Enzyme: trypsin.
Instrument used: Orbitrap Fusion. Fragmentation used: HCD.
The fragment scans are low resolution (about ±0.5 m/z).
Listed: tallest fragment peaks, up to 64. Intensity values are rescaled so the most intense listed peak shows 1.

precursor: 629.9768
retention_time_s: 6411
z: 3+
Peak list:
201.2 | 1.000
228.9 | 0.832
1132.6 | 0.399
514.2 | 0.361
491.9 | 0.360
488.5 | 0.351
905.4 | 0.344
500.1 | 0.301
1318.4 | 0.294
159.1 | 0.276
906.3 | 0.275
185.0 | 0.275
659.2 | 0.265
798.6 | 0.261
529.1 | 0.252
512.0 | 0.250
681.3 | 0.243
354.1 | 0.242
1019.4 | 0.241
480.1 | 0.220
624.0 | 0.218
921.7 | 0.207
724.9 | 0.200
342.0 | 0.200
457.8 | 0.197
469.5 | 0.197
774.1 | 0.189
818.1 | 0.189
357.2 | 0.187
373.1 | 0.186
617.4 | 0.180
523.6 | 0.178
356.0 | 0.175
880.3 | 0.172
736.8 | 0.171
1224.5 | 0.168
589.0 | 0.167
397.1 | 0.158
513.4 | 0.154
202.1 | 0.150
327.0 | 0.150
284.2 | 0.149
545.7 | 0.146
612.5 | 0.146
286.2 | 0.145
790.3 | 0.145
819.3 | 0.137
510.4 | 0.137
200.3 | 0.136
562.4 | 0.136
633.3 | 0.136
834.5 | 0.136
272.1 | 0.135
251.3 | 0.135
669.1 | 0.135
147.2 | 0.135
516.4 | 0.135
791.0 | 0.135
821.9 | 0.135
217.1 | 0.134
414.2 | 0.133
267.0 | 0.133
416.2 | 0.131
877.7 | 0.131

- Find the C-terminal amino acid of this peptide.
  Lysine (K).

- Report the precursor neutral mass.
  Applying (m/z − 1.00728) × 3 yields 1886.909 Da.

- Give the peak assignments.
  y1 147.2 | imm W 159.1 | a2 201.2 | b2 228.9 | y2-NH3 267.0 | y2 284.2 | b3 342.0 | y3-H2O 397.1 | b8++ 491.9 | y12+++ 516.4 | y4 562.4 | parent-H2O+++ 624.0 | y5 659.2 | y12++ 774.1 | y6 790.3 | y7 905.4 | y9 1132.6 | y10 1318.4

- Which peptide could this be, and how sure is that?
  DLIDIWNIDMPFMHK (secure)